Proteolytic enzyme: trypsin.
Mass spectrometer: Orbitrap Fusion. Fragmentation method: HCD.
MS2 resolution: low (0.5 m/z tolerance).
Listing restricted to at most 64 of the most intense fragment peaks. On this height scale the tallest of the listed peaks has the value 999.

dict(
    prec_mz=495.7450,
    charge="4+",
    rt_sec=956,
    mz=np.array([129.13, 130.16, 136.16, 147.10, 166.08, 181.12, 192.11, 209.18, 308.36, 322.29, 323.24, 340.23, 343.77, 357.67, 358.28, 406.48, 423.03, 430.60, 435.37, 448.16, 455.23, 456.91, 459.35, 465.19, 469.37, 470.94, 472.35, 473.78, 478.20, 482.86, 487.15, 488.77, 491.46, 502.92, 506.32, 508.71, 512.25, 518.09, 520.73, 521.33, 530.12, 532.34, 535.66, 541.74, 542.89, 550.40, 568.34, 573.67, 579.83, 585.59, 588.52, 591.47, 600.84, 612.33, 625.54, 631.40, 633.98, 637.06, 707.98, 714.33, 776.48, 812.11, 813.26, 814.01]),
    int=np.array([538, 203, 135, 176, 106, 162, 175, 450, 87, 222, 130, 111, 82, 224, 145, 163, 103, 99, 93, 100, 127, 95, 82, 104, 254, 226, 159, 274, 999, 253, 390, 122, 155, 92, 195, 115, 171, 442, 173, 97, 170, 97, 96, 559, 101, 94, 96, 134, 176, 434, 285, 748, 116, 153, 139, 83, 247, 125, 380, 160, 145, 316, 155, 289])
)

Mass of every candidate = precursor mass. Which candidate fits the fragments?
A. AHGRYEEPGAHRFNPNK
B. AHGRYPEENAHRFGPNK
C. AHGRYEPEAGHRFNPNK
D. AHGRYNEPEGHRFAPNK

Final answer: C, AHGRYEPEAGHRFNPNK. Per candidate, the matched b and y ions number 18 for A, 15 for B, 20 for C and 15 for D.

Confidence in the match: 99%
Labelled peaks:
  129.13 y1-H2O
  136.16 imm. Y
  147.10 y1
  181.12 a2
  209.18 b2
  340.23 y3-H2O
  358.28 y3
  406.48 b7 2+
  470.94 b8 2+
  472.35 y4
  491.46 prec-H2O 4+
  506.32 b9 2+
  541.74 b14 3+
  585.59 y10 2+
  591.47 y15 3+
  633.98 y11 2+
  714.33 b6
  812.11 b14 2+